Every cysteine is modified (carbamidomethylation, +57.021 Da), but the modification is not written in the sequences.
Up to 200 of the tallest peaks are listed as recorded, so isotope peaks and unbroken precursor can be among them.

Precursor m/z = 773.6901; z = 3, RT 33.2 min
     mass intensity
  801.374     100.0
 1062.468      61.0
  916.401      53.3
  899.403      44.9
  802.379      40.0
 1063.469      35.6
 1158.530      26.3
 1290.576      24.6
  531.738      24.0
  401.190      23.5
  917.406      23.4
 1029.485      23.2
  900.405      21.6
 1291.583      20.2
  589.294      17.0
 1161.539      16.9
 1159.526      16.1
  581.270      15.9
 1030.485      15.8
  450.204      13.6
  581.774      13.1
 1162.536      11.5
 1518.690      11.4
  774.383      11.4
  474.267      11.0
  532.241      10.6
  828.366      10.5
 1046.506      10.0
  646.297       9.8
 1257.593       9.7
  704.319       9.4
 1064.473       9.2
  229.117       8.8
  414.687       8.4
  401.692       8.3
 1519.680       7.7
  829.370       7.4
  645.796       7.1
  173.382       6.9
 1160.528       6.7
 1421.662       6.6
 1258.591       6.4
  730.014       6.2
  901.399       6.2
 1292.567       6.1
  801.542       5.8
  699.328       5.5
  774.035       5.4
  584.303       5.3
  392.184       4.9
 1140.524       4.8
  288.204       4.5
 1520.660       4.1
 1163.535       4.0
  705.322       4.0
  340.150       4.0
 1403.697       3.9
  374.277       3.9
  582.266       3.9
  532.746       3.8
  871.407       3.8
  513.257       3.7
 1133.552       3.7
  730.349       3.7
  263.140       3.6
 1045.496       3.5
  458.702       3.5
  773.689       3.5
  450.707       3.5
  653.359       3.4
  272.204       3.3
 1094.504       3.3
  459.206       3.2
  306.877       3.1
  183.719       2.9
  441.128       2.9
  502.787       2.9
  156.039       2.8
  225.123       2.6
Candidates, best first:
1. RMPGAADEAYVEIDPDN[+0.9840]GEIR: 99%
Precursor mass error: -0.0 ppm | Share of listed intensity explained: 87% | Backbone bonds with an ion: 14 of 20 | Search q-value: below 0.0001 | Protein match: Transcription termination/antitermination protein NusA (nusA, A0A0D8FWS4) | Species: Ferrimicrobium acidiphilum | Measured neutral mass: 2318.048 Da
Marked peaks: int VE (229.117), int YV (263.140), y_2 (288.204), y_7-H2O 2+ (392.184), y_7 2+ (401.190), y_7 2+ M+1 (401.692), b_8 2+ (414.687), b_9 2+ (450.204), b_9 2+ M+1 (450.707), y_8 2+ (458.702), y_8 2+ M+1 (459.206), y_4 (474.267), b_5 (513.257), b_10 2+ (531.738), b_10 2+ M+1 (532.241), b_10 2+ M+2 (532.746), b_11 2+ (581.270), b_11 2+ M+1 (581.774), b_6 (584.303), y_5 (589.294), b_12 2+ (645.796), b_12 2+ M+1 (646.297), b_7 (699.328), y_6 (704.319), y_6 M+1 (705.322), precursor 3+ (773.689), y_7 (801.374), y_7 M+1 (802.379), b_8 (828.366), b_8 M+1 (829.370), a_9 (871.407), b_9 (899.403), b_9 M+1 (900.405), y_8 (916.401), y_8 M+1 (917.406), y_9 (1029.485), y_9 M+1 (1030.485), b_10 (1062.468), b_10 M+1 (1063.469), b_10 M+2 (1064.473), y_10-H2O (1140.524), y_10 (1158.530), y_10 M+1 (1159.526), y_10 M+2 (1160.528), b_11 (1161.539), b_11 M+1 (1162.536), b_11 M+2 (1163.535), y_11 (1257.593), y_11 M+1 (1258.591), b_12 (1290.576), b_12 M+1 (1291.583), b_14 (1518.690), b_14 M+1 (1519.680)

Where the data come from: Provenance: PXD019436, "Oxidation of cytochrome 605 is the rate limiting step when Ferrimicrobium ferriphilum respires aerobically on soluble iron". Sample source (organism): Ferrimicrobium acidiphilum DSM 19497. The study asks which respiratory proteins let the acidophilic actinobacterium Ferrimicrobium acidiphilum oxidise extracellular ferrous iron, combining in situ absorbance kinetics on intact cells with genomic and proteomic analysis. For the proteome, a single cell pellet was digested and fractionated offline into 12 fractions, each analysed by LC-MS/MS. Sample conditions: strain: DSM 19497; material: cells. The proteins had been digested by trypsin. Spectra were acquired by HCD fragmentation; the instrument was Orbitrap Fusion.